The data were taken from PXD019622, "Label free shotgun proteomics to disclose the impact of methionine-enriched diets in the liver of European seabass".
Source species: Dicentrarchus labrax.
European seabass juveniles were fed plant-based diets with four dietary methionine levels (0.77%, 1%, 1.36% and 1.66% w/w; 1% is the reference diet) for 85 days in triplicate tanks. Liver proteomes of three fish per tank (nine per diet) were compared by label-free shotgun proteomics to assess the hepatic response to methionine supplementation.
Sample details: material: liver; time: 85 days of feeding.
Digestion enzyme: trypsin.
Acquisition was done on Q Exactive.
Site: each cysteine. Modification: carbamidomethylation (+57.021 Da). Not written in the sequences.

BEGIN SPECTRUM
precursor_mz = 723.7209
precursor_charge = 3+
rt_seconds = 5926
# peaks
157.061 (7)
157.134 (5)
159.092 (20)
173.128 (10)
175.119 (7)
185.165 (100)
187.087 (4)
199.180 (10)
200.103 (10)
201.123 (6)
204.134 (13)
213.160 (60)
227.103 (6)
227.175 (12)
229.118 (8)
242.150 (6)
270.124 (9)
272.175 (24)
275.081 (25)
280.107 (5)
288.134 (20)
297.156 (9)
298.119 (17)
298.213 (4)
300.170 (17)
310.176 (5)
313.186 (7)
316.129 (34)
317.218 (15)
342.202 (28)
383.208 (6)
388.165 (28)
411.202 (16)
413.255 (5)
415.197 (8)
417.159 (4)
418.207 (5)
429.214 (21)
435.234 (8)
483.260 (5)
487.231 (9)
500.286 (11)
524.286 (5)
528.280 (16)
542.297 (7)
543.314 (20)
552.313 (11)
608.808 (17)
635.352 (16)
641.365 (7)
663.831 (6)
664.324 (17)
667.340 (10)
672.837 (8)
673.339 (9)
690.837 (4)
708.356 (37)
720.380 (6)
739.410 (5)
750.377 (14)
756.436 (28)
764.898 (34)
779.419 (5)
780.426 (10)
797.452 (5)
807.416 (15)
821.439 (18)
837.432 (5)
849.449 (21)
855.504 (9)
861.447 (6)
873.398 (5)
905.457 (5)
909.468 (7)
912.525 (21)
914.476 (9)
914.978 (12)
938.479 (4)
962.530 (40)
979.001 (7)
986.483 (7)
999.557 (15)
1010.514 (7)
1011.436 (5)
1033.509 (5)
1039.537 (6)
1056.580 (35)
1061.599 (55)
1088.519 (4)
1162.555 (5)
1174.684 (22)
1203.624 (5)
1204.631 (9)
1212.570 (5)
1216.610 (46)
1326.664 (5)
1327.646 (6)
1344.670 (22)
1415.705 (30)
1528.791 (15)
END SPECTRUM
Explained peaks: 204.134 is y2 +GK, 317.218 is y3 +L, 543.314 is y5 +PE, 756.436 is y7 +GR, 855.504 is y8 +V, 912.525 is y9 +G, 999.557 is y10 +S, 500.286 is y10^2, 1056.580 is y11 +G, 1216.610 is y12 +C, 608.808 is y12^2, 1344.670 is y13 +Q, 672.837 is y13^2, 1415.705 is y14 +A, 708.356 is y14^2, 1528.791 is y15 +I, 764.898 is y15^2, 821.439 is y16^2 +I, 914.476 is y17^2 +W, 979.001 is y18^2 +E, 213.160 is b2 +LV, 342.202 is b3 +E, 528.280 is b4 +W, 641.365 is b5 +I, 739.410 is y7-NH3, 1326.664 is y13-H2O, 1327.646 is y13-NH3, 663.831 is y13-H2O^2, 664.324 is y13-NH3^2, 185.165 is a2, 199.180 is int II-CO, 200.103 is int AQ, 201.123 is int VE-CO, 227.103 is int PE, 227.175 is int II, 229.118 is int VE, 272.175 is int WI-CO, 288.134 is int EW-CO, 298.119 is int EW-H2O, 298.213 is int IIA, 300.170 is int WI, 313.186 is int IAQ, 316.129 is int EW, 411.202 is int EWI-H2O, 413.255 is int WII, 415.197 is int VEW, 429.214 is int EWI, 542.297 is int EWII, 159.092 is immonium W, 673.339 is y13^2 13C, 914.978 is y17^2 13C
Rank 1: LVEWIIAQCGSGVGRPELGK (0.99)
Bond coverage: 15 of 19
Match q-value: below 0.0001
From protein: Transgelin (LOC127364138, A0A8C4NZ18)
Order not fixed by the main ion series: L1-V2, G14-R15, P16-E17, G19-K20
Probably mixed in: RPGVYFSPEETELDLTYR [z=3] - 175.119 is y1, 552.313 is y4, 667.340 is y5, 720.380 is b6, 780.426 is y6, 807.416 is b7, 909.468 is y7, 1010.514 is y8, 1033.509 is b9, 1162.555 is b10